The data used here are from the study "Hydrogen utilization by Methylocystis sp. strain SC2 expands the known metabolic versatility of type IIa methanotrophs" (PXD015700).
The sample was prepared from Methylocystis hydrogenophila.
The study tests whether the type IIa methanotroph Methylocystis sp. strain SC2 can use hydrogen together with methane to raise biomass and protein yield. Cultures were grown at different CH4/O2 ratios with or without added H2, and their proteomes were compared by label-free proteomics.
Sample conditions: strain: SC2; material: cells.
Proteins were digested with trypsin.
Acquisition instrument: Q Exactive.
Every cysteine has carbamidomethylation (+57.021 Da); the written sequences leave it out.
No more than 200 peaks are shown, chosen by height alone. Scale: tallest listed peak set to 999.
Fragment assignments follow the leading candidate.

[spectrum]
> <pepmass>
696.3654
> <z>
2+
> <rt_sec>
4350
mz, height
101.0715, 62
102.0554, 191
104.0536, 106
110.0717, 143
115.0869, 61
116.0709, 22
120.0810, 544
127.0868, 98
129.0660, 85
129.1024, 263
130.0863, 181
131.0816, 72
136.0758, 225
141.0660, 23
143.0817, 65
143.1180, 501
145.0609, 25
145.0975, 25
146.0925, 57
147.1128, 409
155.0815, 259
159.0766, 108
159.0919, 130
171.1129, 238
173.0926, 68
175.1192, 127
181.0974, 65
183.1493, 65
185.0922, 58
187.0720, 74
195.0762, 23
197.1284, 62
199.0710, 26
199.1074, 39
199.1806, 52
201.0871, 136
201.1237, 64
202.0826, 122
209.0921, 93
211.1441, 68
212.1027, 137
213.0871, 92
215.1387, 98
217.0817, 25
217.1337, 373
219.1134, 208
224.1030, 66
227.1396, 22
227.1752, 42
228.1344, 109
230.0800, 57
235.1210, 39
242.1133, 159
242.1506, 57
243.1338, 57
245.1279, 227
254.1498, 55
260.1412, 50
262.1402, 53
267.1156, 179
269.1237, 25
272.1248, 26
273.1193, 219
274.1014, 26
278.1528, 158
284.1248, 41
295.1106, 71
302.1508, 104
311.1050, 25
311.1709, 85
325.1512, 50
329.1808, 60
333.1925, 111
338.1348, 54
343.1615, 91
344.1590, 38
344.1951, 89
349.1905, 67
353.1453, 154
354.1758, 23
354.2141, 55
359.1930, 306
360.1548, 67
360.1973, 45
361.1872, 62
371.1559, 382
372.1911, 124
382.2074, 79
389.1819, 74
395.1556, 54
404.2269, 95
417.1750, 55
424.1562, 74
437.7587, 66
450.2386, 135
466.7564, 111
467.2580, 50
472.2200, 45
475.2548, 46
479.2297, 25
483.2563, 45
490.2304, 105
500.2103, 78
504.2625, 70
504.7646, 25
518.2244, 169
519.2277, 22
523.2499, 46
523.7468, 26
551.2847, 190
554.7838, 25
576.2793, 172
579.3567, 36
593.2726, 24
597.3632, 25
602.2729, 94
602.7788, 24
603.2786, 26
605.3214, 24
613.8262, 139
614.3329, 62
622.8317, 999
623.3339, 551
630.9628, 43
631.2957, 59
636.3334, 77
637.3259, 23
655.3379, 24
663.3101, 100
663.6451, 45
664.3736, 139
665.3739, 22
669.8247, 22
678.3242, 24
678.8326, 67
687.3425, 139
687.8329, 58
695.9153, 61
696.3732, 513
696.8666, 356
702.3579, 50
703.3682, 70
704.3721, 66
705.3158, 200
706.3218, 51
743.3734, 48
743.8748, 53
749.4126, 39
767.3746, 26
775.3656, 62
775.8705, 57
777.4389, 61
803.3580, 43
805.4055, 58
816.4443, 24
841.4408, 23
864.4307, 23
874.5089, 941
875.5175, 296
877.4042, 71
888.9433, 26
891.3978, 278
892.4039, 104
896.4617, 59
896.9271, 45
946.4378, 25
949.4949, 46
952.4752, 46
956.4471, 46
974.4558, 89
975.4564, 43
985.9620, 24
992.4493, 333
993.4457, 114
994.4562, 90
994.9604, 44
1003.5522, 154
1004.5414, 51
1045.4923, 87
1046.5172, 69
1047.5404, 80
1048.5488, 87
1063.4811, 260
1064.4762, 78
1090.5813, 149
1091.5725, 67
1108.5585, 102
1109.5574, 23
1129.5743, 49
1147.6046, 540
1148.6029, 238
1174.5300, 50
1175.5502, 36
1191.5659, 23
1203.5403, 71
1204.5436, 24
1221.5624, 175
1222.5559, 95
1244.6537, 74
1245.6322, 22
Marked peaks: -
Peptide: unassigned
Neutral mass: 1390.716 Da